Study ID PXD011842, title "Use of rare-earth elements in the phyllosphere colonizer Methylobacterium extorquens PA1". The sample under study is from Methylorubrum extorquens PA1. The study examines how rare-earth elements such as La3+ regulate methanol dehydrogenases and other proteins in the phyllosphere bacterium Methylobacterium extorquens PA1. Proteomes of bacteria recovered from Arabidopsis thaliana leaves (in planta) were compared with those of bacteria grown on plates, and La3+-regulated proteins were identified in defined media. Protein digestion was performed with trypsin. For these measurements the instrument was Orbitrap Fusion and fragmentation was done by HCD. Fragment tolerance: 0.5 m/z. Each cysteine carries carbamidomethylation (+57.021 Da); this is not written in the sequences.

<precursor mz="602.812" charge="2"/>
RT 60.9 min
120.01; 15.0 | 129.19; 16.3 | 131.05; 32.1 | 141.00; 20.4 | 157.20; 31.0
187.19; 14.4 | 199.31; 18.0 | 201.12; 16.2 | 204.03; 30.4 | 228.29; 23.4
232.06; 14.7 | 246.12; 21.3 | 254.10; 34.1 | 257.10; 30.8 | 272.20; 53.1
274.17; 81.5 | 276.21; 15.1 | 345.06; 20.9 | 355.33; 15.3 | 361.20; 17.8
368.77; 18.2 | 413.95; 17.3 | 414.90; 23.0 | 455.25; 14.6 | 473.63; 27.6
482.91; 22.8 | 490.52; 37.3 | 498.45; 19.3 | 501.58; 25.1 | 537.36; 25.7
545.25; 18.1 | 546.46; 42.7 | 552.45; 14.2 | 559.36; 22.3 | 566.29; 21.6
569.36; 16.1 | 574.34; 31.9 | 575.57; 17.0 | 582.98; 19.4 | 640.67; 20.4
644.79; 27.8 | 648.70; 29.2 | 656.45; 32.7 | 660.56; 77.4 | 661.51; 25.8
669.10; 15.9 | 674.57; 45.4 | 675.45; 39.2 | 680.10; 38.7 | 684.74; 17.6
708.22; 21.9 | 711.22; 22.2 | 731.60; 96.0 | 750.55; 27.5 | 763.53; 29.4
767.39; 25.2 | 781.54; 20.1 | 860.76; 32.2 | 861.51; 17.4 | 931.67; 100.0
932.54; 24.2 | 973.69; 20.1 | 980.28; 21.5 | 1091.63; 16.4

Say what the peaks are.
490.52 y4, 660.56 y6 +GL, 731.60 y7 +A, 860.76 y8 +E, 931.67 y9 +A, 1091.63 y10 +C, 546.46 y10++, 274.17 b2 +LC, 545.25 b5 +AEA, 157.20 y1-H2O, 228.29 y2-H2O, 246.12 y2 or a2, 120.01 F immonium, 661.51 y6 isotope, 932.54 y9 isotope

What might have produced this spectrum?
* LCAEAGLPFAR (0.99)

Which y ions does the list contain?
y4, y6, y7, y8, y9 and y10.